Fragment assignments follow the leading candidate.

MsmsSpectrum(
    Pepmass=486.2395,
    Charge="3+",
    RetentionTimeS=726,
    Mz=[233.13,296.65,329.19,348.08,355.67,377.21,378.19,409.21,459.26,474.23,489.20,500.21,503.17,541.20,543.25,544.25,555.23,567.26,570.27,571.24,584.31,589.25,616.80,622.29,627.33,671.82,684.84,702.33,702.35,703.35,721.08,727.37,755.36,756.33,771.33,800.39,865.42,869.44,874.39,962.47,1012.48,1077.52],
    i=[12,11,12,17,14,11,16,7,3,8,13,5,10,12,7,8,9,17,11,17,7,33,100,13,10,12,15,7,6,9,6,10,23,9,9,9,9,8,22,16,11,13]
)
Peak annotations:
474.23	y4
589.25	y5
702.35	y6
865.42	y7
962.47	y8
616.80	y10++
296.65	b5++
755.36	b6
378.19	b6++
571.24	y5-H2O
727.37	a6
Ranking:
1. SHNRPYLN[Deamidated]DSPR [0.85]
PTMs: deamidation on N8
Molecular formula: C61H93N21O21
Monoisotopic mass: 1455.6855 Da
Stretches of unproven order: S1-H2, N3-R4, D9-R12

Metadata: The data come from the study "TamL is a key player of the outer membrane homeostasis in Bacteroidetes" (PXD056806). Biological source: Flavobacterium johnsoniae. The sample: medium: CYE medium. The protease used was trypsin. The mass spectrometer was timsTOF Pro.